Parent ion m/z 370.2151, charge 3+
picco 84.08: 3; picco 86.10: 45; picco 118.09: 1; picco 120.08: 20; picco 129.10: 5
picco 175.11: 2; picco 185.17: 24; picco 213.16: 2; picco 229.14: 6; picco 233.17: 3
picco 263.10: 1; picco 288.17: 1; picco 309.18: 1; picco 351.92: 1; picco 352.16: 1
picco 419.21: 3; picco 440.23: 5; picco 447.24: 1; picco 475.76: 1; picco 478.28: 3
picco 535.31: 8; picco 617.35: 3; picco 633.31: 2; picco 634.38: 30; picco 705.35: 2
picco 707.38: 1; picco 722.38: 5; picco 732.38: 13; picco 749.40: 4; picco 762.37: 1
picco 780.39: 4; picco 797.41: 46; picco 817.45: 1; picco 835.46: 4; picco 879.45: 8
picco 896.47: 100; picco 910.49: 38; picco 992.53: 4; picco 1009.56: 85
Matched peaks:
ion	m/z
y7	896.47
y8	1009.56
imm L/I	86.10
y5	634.38
a2	185.17
imm F	120.08
y6-NH3	732.38
y7-NH3	879.45
y7-NH3++	440.23
y6	749.40
y8-NH3	992.53
y4	478.28
y5-NH3	617.35
b2	213.16
y2	175.11
internal FD	263.10
y1	118.09
y5-NH3++	309.18
Proposed peptides:
* VIFDRFRGV, probability 99%
Modified residues: none
Monoisotopic mass: 1107.6189 Da
Precursor mass error: +4.1 ppm
Share of listed intensity explained: 72%
Bond coverage: 7 of 8
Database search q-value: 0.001
Protein match: Prohibitin 1 (PHB1, P35232)
Protein's organism: Homo sapiens
Neutral mass: 1107.623 Da
Order not fixed by the main ion series: F6-R7

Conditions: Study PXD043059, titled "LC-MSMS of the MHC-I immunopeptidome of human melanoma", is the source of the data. Source species: Homo sapiens. Recorded for this sample: extract: MHC class I immunoprecipitated peptides. No protease was used to prepare these peptides. The mass spectrometer was orbitrap.